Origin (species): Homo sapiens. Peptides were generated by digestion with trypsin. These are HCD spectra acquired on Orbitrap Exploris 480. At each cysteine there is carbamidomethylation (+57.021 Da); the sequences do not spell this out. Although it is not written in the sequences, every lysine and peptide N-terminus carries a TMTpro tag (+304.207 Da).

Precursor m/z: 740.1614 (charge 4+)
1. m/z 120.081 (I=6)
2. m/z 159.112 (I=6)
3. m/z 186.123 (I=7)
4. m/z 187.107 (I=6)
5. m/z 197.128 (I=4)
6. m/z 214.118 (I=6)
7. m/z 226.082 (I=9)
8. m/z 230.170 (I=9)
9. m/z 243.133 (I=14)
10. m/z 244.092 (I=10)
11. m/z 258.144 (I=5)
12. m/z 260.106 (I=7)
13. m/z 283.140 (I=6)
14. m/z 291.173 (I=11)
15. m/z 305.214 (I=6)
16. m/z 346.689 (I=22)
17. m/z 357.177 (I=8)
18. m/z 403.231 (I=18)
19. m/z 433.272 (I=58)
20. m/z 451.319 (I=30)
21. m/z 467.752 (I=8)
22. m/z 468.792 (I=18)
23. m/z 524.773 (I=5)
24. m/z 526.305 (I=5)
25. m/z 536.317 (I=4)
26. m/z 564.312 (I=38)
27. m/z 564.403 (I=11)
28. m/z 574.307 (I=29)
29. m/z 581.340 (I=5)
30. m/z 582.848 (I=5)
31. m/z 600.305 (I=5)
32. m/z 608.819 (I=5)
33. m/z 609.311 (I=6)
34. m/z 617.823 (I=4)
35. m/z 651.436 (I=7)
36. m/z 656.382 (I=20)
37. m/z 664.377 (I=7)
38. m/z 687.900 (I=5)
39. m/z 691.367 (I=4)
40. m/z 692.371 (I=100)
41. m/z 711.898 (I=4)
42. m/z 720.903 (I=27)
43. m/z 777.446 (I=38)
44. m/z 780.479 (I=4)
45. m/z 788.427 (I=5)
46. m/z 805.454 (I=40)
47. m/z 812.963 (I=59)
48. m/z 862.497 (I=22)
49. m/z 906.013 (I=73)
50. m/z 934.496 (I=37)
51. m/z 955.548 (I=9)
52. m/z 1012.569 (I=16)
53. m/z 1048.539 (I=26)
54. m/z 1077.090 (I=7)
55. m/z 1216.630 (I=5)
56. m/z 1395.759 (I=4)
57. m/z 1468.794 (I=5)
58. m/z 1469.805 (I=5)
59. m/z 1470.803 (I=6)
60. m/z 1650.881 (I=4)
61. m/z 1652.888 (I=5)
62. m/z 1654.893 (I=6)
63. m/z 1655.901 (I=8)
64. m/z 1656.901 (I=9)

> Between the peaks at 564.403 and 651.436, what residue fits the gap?
The gap amounts to 87.033; the matching residue is serine (S) at residue mass 87.032.

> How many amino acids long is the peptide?
Residues: 20.

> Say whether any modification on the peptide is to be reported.
No modification to report.

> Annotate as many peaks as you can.
y(1) at 451.319 | y(2) at 564.403 | y(3) at 651.436 | y(4) at 780.479 | y(5)^2 at 468.792 | y(6)^2 at 526.305 | y(7)^2 at 582.848 | y(8)^2 at 656.382 | y(9)^2 at 720.903 | y(10)^2 at 777.446 | y(11)^2 at 812.963 | y(12)^2 at 862.497 | y(13)^2 at 906.013 | y(14)^2 at 955.548 | y(15)^2 at 1012.569 | y(16)^2 at 1077.090 | b(1) at 433.272 | b(2) at 564.312 | b(3) at 692.371 | b(4) at 805.454 | b(5) at 934.496 | b(6) at 1048.539 | y(9)-H2O^2 at 711.898 | b(4)-NH3 at 788.427 | b(8)-H2O at 1216.630 | a(2) at 536.317 | a(3) at 664.377 | int VS-CO at 159.112 | int NV-CO at 186.123 | int VS at 187.107 | int NV at 214.118 | int EN-H2O at 226.082 | int LE at 243.133 | int EN at 244.092 | int SVA at 258.144 | int MQ at 260.106 | int LEN at 357.177 | Imm-F at 120.081 | tag ion at 305.214

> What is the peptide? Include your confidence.
QMQLENVSVALEFLDRESIK (confidence 0.99)